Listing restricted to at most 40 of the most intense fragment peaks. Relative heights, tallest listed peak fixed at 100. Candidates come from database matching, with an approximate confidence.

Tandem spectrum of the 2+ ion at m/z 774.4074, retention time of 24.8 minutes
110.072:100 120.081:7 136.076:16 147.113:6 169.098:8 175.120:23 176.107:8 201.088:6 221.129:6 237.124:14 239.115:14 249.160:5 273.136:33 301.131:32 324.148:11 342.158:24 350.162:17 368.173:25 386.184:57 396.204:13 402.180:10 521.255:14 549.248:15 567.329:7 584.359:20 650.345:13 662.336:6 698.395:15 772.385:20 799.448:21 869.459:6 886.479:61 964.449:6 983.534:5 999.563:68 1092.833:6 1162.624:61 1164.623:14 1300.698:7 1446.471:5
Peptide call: FTHYLSTNPALQR - 99%
Elemental formula: C70H106N20O20
Theoretical neutral mass: 1546.7892 Da
Precursor mass error: +7.1 ppm
Explained intensity: 80%
Cleavages seen: 8 of 12
Observed mass: 1546.800 Da
Residues the ladder does not order: F1-T2, P9-Q12
Annotation:
* 110.072 = imm(H)
* 120.081 = imm(F)
* 136.076 = imm(Y)
* 169.098 = PA internal
* 175.120 = y1
* 221.129 = a2
* 239.115 = TH internal
* 273.136 = HY-CO internal
* 301.131 = HY internal
* 368.173 = b3-H2O
* 386.184 = b3
* 402.180 = THY internal
* 521.255 = a4
* 549.248 = b4
* 567.329 = y5-NH3
* 584.359 = y5
* 650.345 = y11++
* 662.336 = b5
* 698.395 = y6
* 799.448 = y7
* 869.459 = y8-NH3
* 886.479 = y8
* 964.449 = b8
* 999.563 = y9
* 1162.624 = y10

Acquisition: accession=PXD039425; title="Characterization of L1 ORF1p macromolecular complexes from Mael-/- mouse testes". The biological source of the sample is Mus musculus. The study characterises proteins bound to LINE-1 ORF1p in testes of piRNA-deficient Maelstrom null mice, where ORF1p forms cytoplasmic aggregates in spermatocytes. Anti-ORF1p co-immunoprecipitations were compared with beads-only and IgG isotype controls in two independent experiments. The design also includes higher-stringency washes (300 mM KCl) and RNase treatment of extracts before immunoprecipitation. Recorded for this sample: strain: C57BL/6; material: testis extract; genotype: Mael knockout; time: 3 months of age; treatment: anti-ORF1p immunoprecipitation; rnase treatment: none. Protease: trypsin. Instrument: Q Exactive; fragmentation: HCD.